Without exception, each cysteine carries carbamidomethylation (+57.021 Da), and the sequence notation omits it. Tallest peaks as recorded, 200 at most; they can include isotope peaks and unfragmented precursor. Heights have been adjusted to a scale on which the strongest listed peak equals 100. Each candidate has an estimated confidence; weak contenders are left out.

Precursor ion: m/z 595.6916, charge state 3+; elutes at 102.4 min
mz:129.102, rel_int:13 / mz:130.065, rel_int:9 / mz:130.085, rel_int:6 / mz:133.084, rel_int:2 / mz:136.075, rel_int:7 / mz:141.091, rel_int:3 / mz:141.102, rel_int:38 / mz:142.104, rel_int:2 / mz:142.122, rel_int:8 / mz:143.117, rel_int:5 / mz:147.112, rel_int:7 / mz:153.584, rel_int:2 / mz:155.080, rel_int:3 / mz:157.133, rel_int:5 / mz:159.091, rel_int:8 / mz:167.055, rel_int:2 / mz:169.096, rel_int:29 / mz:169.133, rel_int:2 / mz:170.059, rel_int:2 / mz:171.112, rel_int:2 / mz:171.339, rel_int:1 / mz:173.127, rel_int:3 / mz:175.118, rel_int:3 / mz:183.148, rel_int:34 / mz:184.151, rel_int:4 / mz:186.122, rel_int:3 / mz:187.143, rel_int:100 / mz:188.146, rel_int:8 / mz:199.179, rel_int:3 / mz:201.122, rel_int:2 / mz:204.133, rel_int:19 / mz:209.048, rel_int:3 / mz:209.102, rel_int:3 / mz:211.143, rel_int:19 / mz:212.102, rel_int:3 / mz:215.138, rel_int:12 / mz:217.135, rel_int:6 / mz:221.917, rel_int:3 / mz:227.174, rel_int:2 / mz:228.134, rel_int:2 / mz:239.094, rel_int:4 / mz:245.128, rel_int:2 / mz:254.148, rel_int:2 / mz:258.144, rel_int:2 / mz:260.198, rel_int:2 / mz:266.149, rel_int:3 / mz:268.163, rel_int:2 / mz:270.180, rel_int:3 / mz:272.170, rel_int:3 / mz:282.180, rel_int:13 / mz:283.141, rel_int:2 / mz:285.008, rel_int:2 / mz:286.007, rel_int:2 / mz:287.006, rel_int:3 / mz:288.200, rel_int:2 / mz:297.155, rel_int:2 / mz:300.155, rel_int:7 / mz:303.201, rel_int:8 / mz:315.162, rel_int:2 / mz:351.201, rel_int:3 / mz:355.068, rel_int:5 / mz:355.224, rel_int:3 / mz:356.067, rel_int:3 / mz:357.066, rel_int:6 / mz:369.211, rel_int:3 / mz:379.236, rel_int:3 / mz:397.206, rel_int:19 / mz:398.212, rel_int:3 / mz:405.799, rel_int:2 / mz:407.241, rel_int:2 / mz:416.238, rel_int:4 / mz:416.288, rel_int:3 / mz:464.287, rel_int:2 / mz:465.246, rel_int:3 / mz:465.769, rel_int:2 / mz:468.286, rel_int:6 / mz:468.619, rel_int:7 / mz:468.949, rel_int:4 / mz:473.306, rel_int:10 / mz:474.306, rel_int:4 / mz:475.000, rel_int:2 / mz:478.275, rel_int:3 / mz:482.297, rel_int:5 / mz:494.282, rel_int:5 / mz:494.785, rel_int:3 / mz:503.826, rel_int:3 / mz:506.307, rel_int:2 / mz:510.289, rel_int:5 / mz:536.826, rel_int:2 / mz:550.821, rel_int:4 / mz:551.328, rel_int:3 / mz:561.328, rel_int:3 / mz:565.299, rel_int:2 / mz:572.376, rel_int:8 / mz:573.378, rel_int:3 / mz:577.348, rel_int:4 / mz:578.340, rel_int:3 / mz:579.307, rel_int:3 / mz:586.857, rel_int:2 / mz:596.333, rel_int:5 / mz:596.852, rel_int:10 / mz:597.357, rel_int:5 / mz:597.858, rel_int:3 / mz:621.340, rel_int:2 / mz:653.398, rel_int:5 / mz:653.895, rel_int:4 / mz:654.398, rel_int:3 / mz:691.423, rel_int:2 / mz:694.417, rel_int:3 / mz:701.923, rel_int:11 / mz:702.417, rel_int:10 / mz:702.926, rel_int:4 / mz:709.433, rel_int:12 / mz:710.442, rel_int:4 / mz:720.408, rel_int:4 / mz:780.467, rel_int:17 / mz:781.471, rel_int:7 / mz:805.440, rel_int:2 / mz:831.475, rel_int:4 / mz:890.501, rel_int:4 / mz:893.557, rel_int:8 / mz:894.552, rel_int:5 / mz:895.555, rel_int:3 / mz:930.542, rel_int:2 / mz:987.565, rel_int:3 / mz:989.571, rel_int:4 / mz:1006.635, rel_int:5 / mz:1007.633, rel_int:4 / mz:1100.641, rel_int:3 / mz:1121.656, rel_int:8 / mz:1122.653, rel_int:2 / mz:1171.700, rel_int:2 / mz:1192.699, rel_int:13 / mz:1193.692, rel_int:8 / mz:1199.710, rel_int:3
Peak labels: 147.112 y_1, 204.133 y_2, 303.201 y_3, 416.288 y_4, 473.306 y_5, 572.376 y_6, 709.433 y_7, 355.224 y_7++, 780.467 y_8, 893.557 y_9, 1006.635 y_10, 503.826 y_10++, 1121.656 y_11, 561.328 y_11++, 1192.699 y_12, 653.398 y_13++, 701.923 y_14++, 215.138 b_2, 129.102 y_1-H2O, 130.085 y_1-NH3, 186.122 y_2-H2O, 187.143 a_2, 266.149 internal PAP, 270.180 internal VGL, 282.180 internal IPA, 300.155 internal LAD, 397.206 internal PLAD, 407.241 internal HVGL, 510.289 internal PLADL, 565.299 internal PAPLAD, 188.146 a_2 iso1, 398.212 internal PLAD iso1, 474.306 y_5 iso1, 573.378 y_6 iso1, 653.895 y_13++ iso1, 654.398 y_13++ iso2, 710.442 y_7 iso1, 781.471 y_8 iso1, 1007.633 y_10 iso1, 1122.653 y_11 iso1
Best match: TIPAPLADLLAHVGLVGK
Estimated confidence: confident
Mods: none
Formula: C83H141N21O22
Calculated monoisotopic mass: 1784.0560 Da
Error: -1.7 ppm
Bonds covered: 15 of 17
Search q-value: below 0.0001
Source protein: Fructose-1,6-bisphosphatase class 1 (fbp, A0A0K2GFZ5)
Protein positions: 13-30
Observed mass: 1784.053 Da
Order not fixed by the main ion series: T1-I2, P3-A4

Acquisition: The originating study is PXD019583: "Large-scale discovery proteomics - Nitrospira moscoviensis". The analysed material came from Nitrospira moscoviensis. Experimental condition: run type: fraction series; strain: M-1; genome: NZ_CP011801.1; material: cells; medium: NOB mineral salts medium with nitrite; setting: membrane bioreactor, steady state; extract: soluble protein fraction, high pH reversed-phase fractionated; fraction: high pH fraction 8. Proteolysis was carried out with trypsin. Tandem mass spectra were obtained on Q Exactive.